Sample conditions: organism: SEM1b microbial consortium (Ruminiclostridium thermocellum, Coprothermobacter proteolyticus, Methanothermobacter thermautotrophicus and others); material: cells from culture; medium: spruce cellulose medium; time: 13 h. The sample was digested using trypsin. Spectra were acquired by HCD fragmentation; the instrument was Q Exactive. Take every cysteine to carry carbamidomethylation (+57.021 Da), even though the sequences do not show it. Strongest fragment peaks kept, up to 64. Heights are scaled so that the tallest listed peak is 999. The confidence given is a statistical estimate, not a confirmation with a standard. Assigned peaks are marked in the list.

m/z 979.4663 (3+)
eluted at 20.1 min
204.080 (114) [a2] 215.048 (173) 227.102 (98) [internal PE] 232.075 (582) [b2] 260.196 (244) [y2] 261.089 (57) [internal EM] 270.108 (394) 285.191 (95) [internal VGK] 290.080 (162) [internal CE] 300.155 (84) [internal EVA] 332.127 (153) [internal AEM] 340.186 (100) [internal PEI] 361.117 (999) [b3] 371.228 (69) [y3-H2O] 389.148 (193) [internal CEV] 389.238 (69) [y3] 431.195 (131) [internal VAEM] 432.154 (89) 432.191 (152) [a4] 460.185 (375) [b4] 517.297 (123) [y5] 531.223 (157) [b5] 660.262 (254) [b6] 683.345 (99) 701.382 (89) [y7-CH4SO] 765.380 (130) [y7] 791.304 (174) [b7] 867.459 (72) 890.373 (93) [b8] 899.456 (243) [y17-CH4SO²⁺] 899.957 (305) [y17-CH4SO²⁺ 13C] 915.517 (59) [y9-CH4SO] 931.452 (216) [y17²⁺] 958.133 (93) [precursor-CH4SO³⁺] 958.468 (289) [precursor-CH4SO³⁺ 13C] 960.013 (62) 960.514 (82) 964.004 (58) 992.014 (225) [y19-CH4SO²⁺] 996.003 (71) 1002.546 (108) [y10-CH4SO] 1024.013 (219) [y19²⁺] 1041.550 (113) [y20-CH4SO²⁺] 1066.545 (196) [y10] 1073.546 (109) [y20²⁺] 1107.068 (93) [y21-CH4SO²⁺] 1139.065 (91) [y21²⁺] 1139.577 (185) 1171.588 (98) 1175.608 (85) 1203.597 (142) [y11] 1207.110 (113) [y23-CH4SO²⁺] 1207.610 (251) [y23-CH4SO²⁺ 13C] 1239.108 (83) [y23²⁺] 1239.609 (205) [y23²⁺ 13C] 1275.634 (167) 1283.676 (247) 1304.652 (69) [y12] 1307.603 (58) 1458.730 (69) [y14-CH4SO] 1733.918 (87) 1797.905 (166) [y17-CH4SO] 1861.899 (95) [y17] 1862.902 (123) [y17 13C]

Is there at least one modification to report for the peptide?
Affirmative: oxidation on M15 and oxidation on M22.

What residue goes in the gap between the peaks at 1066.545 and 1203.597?
For a gap of 137.052, the match is histidine (H), with residue mass 137.059.

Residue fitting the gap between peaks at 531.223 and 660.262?
For a gap of 129.039, the match is glutamate (E), with residue mass 129.043.

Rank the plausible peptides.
{"ACEVAEMVGKPEIAM[Oxidation]THSTITM[Oxidation]GAELK": "99%"}

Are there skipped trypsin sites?
None.

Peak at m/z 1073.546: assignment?
At m/z 1073.546: y20²⁺, corresponding to the last 20 residues (VGKPEIAMTHSTITMGAELK), charge 2+.

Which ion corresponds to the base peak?
m/z 361.117 is b3: the first 3 residues (ACE), charge 1+.